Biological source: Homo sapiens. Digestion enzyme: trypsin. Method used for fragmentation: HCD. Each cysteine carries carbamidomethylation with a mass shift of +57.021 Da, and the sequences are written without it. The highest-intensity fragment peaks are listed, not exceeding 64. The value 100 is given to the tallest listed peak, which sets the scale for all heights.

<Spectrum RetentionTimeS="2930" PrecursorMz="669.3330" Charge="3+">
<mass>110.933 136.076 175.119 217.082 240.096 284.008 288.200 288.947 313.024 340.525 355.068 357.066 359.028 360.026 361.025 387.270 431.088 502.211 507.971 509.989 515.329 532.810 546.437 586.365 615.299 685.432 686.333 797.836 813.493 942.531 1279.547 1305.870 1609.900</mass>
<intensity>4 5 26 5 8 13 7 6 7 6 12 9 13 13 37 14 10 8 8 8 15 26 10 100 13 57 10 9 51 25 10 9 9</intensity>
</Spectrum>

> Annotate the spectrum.
175.119 y1
217.082 int(DT)
288.200 y2
387.270 y3
502.211 b5
515.329 y4
586.365 y5
615.299 b6
685.432 y6
686.333 b7
813.493 y7
942.531 y8

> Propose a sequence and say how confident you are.
IGDTDLAGM[Oxidation]SSEQVAQVLR [0.99]

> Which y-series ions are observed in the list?
y1, y2, y3, y4, y5, y6, y7 and y8.

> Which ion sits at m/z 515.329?
Identity of m/z 515.329: y4 - the last 4 residues (QVLR), charge 1+.

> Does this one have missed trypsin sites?
No missed sites.

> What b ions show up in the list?
b5, b6 and b7.